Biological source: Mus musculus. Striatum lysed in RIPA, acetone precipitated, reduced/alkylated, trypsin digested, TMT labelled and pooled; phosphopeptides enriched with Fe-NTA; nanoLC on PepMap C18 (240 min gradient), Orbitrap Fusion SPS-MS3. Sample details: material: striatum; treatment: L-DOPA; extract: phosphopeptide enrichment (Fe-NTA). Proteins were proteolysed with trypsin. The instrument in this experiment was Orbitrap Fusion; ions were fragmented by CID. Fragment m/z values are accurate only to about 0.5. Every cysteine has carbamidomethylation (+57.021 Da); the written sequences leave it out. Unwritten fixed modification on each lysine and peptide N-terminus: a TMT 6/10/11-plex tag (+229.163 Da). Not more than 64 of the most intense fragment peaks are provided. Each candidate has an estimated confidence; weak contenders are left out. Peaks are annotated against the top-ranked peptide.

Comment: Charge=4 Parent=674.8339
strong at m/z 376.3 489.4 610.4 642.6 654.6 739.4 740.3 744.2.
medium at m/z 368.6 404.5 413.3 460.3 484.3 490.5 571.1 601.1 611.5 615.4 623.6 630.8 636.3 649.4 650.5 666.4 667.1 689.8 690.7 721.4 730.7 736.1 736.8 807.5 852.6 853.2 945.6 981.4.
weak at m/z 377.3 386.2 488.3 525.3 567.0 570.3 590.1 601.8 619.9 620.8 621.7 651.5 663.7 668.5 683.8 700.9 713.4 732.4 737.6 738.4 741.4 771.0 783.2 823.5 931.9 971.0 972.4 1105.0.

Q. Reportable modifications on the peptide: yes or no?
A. Reportable modification: yes; phosphorylation on S4.

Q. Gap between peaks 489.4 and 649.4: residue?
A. A gap of 160.0 fits cysteine (C) with carbamidomethylation, residue mass 160.0.

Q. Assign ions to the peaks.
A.
m/z 376.3: y1 +K
m/z 489.4: y2 +L
m/z 649.4: y3 +C
m/z 807.5: y5 +AS
m/z 610.4: y8^2+ +PEW
m/z 525.3: b8^2+
m/z 654.6: b10^2+ +EE
m/z 689.8: b11^2+ +A
m/z 852.6: b14^2+ +VPE
m/z 945.6: b15^2+ +W
m/z 981.4: b16^2+ +A
m/z 484.3: b2-NH3
m/z 721.4: b4-H2O
m/z 738.4: b5-H3PO4
m/z 931.9: b16-H3PO4^2+
m/z 739.4: b4 or b12^2+
m/z 650.5: parent-H3PO4^4+
m/z 377.3: y1 13C
m/z 490.5: y2 13C

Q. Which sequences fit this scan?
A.
* DRAS[Phospho]PAAAEEAVPEWASCLK [0.99]

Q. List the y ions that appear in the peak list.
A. y1, y2, y3, y5 and y8.

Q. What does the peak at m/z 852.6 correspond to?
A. That's b14^2+ at m/z 852.6, in other words the first 14 residues (DRASPAAAEEAVPE), charge 2+.